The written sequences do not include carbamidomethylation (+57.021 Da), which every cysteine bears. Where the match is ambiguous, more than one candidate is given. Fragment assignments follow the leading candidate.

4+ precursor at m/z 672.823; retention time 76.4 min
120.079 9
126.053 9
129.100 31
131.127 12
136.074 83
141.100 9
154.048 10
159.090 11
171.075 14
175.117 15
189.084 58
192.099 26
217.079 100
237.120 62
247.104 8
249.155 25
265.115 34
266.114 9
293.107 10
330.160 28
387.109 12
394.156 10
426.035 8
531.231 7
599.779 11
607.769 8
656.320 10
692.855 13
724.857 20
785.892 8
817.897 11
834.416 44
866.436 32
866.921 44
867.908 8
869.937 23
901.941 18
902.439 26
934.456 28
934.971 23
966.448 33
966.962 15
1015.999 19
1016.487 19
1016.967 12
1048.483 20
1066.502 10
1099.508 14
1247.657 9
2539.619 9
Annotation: {"y1 +R": 175.117, "y9++": 599.779, "y10++ +I": 656.320, "y11++ +H": 724.857, "y12++ +W": 817.897, "y14++ +AP": 901.941, "b2 +SE": 217.079, "b3 +I": 330.160, "y10-CH4SO": 1247.657, "y11-CH4SO++": 692.855, "y12-CH4SO++": 785.892, "y14-CH4SO++": 869.937, "a2": 189.084, "int(TYE)": 394.156, "imm Y": 136.074, "imm W": 159.090, "y14++ iso1": 902.439}
Possible identities:
1. SEIYTYEAPWHIYAM[+15.9949]NWSVRR | 90%
Calculated mass: 2687.2591 Da
Matched intensity: 42%
Bond coverage: 8 of 20
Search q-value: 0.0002
Protein's organism: Arabidopsis thaliana
Measured neutral mass: 2687.263 Da
Residues the ladder does not order: S1-E2, Y4-E7, A8-P9, Y13-R20

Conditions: The sample was prepared from Arabidopsis thaliana. Digestion of the proteins employed trypsin. Instrument: Orbitrap Exploris 480; fragmentation: HCD.